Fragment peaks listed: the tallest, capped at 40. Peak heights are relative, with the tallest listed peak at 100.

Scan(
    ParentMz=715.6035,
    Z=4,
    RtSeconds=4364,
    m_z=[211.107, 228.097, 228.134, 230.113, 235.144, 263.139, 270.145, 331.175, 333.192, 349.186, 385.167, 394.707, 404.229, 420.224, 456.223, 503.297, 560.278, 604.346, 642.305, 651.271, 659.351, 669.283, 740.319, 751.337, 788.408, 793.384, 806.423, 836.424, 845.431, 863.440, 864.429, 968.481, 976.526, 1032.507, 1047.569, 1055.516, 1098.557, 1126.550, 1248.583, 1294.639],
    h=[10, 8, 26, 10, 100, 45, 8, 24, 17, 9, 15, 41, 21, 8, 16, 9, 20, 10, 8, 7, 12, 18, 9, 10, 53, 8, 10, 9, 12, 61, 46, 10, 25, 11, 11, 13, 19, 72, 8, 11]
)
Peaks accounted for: internal GTA (230.113) | a2 (235.144) | b2 (263.139) | internal PAT (270.145) | y2 (333.192) | y6-H2O++ (394.707) | y3 (404.229) | y4 (503.297) | y5 (604.346) | y6-H2O (788.408) | y6 (806.423) | b7-NH3 (836.424) | y7-H2O (845.431) | y7 (863.440) | b8 (968.481) | y8 (976.526) | y9 (1047.569) | b9 (1055.516) | a10 (1098.557) | b10 (1126.550) | b12 (1294.639)
Matches:
#1 YVLTGRYDSAPATDGSGTALGW(+15.99)TVAWK, more likely than not
Observed mass: 2858.385 Da

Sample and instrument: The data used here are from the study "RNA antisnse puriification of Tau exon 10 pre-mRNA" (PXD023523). Sample origin: Homo sapiens. For digestion, trypsin was used. The mass spectrometer used was Q Exactive HF, with HCD as the fragmentation method.